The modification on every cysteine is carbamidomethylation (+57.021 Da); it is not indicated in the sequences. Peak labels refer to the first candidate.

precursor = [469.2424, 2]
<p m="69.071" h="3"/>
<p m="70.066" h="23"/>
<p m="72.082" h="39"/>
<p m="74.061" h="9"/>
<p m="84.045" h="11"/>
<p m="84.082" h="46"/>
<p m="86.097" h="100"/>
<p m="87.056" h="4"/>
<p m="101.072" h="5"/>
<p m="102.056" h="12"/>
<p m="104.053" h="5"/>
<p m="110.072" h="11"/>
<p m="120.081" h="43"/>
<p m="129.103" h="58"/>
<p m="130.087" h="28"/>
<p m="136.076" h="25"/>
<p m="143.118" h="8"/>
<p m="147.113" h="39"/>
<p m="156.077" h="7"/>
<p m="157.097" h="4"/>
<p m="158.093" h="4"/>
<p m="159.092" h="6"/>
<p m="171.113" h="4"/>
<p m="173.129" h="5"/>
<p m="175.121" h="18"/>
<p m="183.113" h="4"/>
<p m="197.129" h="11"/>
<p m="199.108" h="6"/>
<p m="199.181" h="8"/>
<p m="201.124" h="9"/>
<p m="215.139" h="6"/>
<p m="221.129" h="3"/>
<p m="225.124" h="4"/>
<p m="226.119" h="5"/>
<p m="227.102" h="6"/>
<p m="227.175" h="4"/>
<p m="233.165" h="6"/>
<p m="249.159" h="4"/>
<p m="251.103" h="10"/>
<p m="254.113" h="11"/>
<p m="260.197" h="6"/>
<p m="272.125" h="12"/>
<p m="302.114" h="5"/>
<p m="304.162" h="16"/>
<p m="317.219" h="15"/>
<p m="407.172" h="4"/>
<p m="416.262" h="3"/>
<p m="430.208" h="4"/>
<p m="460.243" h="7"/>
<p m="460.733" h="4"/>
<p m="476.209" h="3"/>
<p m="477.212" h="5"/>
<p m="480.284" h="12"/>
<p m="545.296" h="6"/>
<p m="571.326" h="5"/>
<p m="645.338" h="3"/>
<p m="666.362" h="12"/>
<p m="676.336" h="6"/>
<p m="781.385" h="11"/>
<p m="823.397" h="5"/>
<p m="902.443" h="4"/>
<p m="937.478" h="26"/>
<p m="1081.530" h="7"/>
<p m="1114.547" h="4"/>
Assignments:
147.11 → y(1)+ +K
260.20 → y(2)+ +I
317.22 → y(3)+ +G
480.28 → y(4)+ +Y
666.36 → y(5)+ +W
781.39 → y(6)+ +D
157.10 → b(1)+ +(+27.99)-K
272.13 → b(2)+ +D
130.09 → y(1)-NH3+
254.11 → b(2)-H2O+
129.10 → a(1)+
430.21 → a(3)+
460.24 → precursor-H2O++
460.73 → precursor-NH3++
937.48 → precursor+
143.12 → int. GI-CO
171.11 → int. GI
302.11 → int. DW
407.17 → int. WYG
84.08 → K-NH3 immonium
86.10 → L/I immonium
136.08 → Y immonium
159.09 → W immonium
Best hit: (+27.99)-KDWYGIK
Confidence in the match: likely
Alternative assignments: K(+27.99)DWYGIK - unlikely
The doubt is over which residue is modified.
From protein: Small ribosomal subunit protein eS1 (RPS1, A0A8S8ZXF1) | Species: Sordaria macrospora | Observed mass: 936.470 Da

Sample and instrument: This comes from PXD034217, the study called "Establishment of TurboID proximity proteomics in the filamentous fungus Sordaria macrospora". The analysed material came from Sordaria macrospora. Recorded for this sample: material: mycelium; medium: Sordaria Westergaard's medium with 50 nM biotin and 40 mg/L arginine; time: 4 days growth; treatment: biotin boost 10 µM, 30 min; extract: biotin affinity purification (Strep-Tactin). Proteolytic enzyme: trypsin. For these measurements the instrument was Q Exactive HF. Where isotope peaks gave a fragment's charge, it was converted to its singly charged m/z.